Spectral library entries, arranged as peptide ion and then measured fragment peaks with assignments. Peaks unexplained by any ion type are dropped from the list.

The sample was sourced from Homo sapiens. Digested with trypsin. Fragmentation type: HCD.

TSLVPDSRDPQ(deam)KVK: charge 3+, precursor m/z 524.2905
129.103 30 y1-H2O
147.114 24 y1
161.093 37 a2
189.089 19 b2
246.181 8 y2
284.162 43 b3-H2O
302.174 11 b3
479.773 29 y8^2
571.250 10 internal-PDSRD
576.811 7 y10-H2O^2
585.815 94 y10^2
586.320 100 y10^2 M+1
600.374 26 y5
635.350 30 y11^2
683.375 54 y12-NH3^2
691.887 29 y12^2
692.392 36 y12^2 M+1
704.357 9 b13-NH3^2
735.398 10 y13^2
Assignment confidence: 99%

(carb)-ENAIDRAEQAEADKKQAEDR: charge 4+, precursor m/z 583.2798
101.071 11 Q immonium
102.055 56 E immonium
145.061 47 a1
158.093 8 y1-NH3
173.056 76 b1
175.119 30 y1
201.087 6 internal-AE
244.129 6 internal-DK
270.071 7 b2-NH3
287.099 42 b2
290.146 19 y2
358.135 22 b3
365.181 11 y6-NH3^2
373.693 8 y6^2
420.876 6 y11^3
437.741 33 y7^2
472.213 7 y4-H2O
490.227 13 y4
495.252 10 y8^2
530.773 26 y9^2
586.287 9 y10-H2O^2
595.293 27 y10^2
600.274 8 y5-H2O
618.283 30 y5
620.633 60 y16^3
630.812 37 y11^2
658.327 100 y17^3
682.007 46 y18^3
685.838 6 y12-H2O^2
686.332 16 y12-NH3^2
694.843 10 y12^2
720.020 80 y19^3
746.379 27 y6
874.472 8 y7
925.397 8 b8-NH3
942.431 8 b8
Assignment confidence: 99%